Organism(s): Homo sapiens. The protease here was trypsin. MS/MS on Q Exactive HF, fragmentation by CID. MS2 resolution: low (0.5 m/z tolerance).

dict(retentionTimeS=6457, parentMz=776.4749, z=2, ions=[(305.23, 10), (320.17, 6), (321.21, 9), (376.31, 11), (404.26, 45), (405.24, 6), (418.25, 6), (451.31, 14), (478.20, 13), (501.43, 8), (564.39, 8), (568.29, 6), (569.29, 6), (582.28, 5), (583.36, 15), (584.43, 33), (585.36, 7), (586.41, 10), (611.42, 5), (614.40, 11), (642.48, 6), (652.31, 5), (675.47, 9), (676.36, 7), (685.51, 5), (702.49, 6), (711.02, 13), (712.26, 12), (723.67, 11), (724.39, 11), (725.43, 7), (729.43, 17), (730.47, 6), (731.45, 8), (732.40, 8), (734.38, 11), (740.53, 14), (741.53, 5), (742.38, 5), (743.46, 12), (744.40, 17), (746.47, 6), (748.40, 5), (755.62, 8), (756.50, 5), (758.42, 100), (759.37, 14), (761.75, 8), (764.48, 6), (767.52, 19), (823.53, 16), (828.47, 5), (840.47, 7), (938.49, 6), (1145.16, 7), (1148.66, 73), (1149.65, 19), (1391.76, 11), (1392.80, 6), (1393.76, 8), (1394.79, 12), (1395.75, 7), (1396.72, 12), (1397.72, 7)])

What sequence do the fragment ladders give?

At charge 2+, a precursor m/z of 776.4749 gives a neutral mass of 1550.935 Da.

Reading from the C-terminal end, the y series starts at water plus a proton (19.018):
y1 451.31: +432.29 = K(+304.21)
y2 564.39: +113.08 = L/I
y3 724.39: +160.00 = C(+57.02)
y4 823.53: +99.14 = V
y5 938.49: +114.96 = D
y7 1148.66: +210.17 = possibly L/I + P
Beyond the last y ion, up to the whole peptide (MH+): 403.28 = V with the terminal +304.21

Reading the b ions from the N-terminus, with a proton (1.007) as the start:
b1 404.26: +403.25 = V with the terminal +304.21
b2 501.43: +97.17 = P
b3 614.40: +112.97 = L/I
b4 729.43: +115.03 = D
b5 828.47: +99.04 = V
Difference between MH+ less water and the last b ion: 705.46 = an unassigned stretch

The peptide in the match is (tmtpro)-VPLDVC(cam)LK(tmtpro), at 1550.935 Da by calculation. Telling L from I takes more than these masses.

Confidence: 0.99
Peaks accounted for: 451.31 [y1]; 564.39 [y2]; 724.39 [y3]; 823.53 [y4]; 938.49 [y5]; 1148.66 [y7]; 404.26 [b1]; 501.43 [b2]; 614.40 [b3]; 729.43 [b4]; 828.47 [b5]; 376.31 [a1]; 586.41 [a3]; 767.52 [precursor-H2O++]; 405.24 [b1 isotope]; 725.43 [y3 isotope]; 730.47 [b4 isotope]; 1149.65 [y7 isotope]